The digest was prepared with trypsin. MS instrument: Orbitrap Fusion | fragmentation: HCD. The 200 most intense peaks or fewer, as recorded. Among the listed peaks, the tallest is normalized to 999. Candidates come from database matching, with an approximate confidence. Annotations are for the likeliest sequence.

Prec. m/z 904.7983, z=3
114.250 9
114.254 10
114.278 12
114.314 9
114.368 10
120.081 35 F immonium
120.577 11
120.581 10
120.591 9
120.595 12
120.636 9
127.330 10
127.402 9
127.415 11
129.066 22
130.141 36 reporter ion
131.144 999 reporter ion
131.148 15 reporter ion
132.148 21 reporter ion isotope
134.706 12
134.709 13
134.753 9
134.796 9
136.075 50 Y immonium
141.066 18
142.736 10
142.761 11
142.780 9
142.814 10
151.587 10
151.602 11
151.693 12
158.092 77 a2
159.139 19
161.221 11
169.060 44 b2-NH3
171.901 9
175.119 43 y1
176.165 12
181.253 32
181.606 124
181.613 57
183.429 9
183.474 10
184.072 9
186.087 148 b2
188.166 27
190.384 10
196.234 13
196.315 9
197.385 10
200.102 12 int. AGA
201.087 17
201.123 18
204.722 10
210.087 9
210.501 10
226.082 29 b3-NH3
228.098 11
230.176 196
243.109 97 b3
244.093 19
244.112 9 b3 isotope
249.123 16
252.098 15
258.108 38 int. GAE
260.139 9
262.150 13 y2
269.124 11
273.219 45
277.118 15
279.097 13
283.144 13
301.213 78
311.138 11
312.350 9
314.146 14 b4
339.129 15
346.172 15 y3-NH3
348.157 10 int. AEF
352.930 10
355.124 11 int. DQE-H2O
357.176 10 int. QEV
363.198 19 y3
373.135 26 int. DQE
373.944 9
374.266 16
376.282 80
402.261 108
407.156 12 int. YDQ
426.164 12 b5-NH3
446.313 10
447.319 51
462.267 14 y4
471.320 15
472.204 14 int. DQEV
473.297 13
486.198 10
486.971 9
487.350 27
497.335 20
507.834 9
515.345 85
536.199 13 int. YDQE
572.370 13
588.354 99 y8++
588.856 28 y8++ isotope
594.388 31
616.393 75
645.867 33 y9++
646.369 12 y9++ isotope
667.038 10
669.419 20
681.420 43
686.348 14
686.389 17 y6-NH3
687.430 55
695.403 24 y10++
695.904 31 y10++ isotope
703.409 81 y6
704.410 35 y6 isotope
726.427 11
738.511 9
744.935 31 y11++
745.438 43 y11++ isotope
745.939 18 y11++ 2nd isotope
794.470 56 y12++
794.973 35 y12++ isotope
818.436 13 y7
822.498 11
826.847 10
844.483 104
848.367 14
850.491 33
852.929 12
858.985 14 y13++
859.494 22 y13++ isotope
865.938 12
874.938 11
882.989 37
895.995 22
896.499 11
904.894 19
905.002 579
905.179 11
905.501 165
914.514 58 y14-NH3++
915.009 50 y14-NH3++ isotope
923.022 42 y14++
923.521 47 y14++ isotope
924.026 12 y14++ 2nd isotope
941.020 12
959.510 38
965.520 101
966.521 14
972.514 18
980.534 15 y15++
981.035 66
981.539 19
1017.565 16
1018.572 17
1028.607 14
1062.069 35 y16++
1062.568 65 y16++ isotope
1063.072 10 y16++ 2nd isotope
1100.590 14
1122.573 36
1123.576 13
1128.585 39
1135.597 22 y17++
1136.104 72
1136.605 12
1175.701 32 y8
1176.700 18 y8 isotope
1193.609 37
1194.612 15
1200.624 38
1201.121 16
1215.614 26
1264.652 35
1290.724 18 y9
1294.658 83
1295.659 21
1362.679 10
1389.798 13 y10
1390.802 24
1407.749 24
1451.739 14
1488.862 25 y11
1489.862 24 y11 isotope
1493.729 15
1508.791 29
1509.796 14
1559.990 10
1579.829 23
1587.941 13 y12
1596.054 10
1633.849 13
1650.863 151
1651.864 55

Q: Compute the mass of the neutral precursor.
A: First m/z − 1.00728, then × 3: 2711.373 Da.

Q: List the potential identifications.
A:
  NAGAEFYDQEVVVDK[TMT6plex]DQLVTSR 0.99